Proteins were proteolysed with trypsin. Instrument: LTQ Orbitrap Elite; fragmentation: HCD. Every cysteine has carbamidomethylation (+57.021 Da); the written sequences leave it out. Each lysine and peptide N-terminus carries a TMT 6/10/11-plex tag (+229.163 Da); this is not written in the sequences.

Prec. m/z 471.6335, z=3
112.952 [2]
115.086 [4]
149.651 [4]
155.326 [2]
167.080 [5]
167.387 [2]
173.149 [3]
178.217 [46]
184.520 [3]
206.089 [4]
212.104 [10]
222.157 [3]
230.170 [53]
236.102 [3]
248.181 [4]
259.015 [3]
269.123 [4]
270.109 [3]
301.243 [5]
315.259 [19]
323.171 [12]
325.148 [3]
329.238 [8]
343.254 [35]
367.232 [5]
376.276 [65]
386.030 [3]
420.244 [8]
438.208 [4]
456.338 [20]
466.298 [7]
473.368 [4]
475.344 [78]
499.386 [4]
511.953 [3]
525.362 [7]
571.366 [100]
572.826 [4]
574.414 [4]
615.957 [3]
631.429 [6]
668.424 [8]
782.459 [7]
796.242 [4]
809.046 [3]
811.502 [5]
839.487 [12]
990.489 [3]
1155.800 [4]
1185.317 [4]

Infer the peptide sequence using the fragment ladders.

The precursor, m/z 471.6335 with charge state 3+, has neutral mass 1411.879 Da.

Beginning at water plus a proton (19.018), read the y ions from the C-terminus:
y1 376.276: +357.258 = K(+229.16)
y2 475.344: +99.068 = V
y3 574.414: +99.070 = V
y4 631.429: +57.015 = G
Gap between the last y ion and the whole peptide (MH+): 781.46 = an open gap

b series, read from the N-terminus, beginning at a proton (1.007):
b1 343.254: +342.247 = L/I with the terminal +229.16
b2 456.338: +113.084 = L/I
b3 571.366: +115.028 = D
b4 668.424: +97.058 = P
b5 782.459: +114.035 = N
b6 839.487: +57.028 = G
Delta (MH+ - H2O - last b): 555.39 = an open gap

The peptide in the match is IIDPNGVVK, at 1411.880 Da by calculation. The mass differences alone cannot distinguish L from I.

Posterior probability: 0.99
Annotation: 212.104 internal-PN | 230.170 whole tag | 269.123 internal-PNG | 315.259 a1 | 343.254 b1 | 376.276 y1 | 456.338 b2 | 475.344 y2 | 571.366 b3 | 574.414 y3 | 631.429 y4 | 668.424 b4 | 782.459 b5 | 839.487 b6